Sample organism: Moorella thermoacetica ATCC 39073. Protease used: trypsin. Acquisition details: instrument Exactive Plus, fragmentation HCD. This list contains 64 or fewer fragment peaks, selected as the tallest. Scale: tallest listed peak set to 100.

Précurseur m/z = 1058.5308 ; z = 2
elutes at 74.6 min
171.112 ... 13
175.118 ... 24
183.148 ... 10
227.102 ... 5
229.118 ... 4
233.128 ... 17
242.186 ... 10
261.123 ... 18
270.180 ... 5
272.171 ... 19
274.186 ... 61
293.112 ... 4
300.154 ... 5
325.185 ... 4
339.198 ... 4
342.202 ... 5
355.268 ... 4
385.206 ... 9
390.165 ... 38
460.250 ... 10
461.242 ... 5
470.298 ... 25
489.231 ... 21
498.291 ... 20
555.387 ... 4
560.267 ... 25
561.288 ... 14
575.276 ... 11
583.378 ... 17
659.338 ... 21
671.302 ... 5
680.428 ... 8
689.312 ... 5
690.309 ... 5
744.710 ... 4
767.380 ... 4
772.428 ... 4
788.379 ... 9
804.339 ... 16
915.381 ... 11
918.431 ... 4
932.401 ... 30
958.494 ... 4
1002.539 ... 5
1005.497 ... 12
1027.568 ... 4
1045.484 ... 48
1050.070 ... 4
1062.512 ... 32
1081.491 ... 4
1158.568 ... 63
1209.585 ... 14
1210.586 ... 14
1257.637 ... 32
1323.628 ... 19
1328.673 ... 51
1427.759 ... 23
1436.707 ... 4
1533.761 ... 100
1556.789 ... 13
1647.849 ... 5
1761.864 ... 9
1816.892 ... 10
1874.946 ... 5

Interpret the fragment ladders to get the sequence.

At charge 2+, a precursor m/z of 1058.5308 gives a neutral mass of 2115.047 Da.

y-ion ladder, read starting at the C-terminus, from H2O plus a proton (19.018):
y1 175.118: +156.100 = R
y2 274.186: +99.068 = V
y ion 460.250: +186.064 = maybe W, or A + D, or E + G; order not shown
y ion 575.276: +115.026 = D
y ion 690.309: +115.033 = D
y ion 804.339: +114.030 = N
y ion 932.401: +128.062 = Q
y ion 1045.484: +113.083 = L/I
y ion 1158.568: +113.084 = L/I
y ion 1257.637: +99.069 = V
y ion 1328.673: +71.036 = A
y ion 1556.789: +228.116 = maybe D + L/I, or E + V; order not shown
y ion 1816.892: +260.103 = maybe E + M, or L/I + M(+15.99), or P + Y; order not shown
Whole peptide (MH+) minus the last y ion: 299.16 = maybe L/I + W; order not shown

b ladder from the N-terminus, baseline proton = 1.007:
b2 171.112: +170.105 = maybe A + V, or G + L/I; order not shown
b3 300.154: +129.042 = E
b5 560.267: +260.113 = maybe L/I + M(+15.99), or P + Y; order not shown
b6 689.312: +129.045 = E
b7 788.379: +99.067 = V

Together the steps give <170.105>E<260.113>EVAVLLQNDD<186.064>VR, with each open stretch written as its mass. L = Leu or Ile.

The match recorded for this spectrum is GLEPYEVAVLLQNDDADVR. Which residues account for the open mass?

170.105: GL, 170.106 by calculation
260.113: PY, 260.116 by calculation
186.064: AD, 186.064 by calculation
Whole peptide: calculated 2115.048 Da, measured 2115.047.

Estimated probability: 0.99
Fragment assignments: 175.118: y1, 274.186: y2, 460.250: y4, 575.276: y5, 690.309: y6, 804.339: y7, 932.401: y8, 1045.484: y9, 1158.568: y10, 1257.637: y11, 1328.673: y12, 1556.789: y14, 1816.892: y16, 171.112: b2, 300.154: b3, 560.267: b5, 689.312: b6, 788.379: b7, 915.381: y8-NH3, 671.302: b6-H2O, 227.102: internal-EP, 229.118: internal-EV, 233.128: internal-PY-CO, 261.123: internal-PY, 270.180: internal-VAV, 293.112: internal-YE, 390.165: internal-EPY, 489.231: internal-PYEV, 659.338: internal-PYEVAV
Further peaks fit a co-eluting peptide: IKLDLPINFGPAFEGESIR/2 at m/z 1058.58, with 242.186: b2, 355.268: b3, 470.298: b4, 583.378: b5, 680.428: b6, 1005.497: y9, 1062.512: y10, 1209.585: y11, 1323.628: y12, 1436.707: y13, 1533.761: y14, 1761.864: y16, 1874.946: y17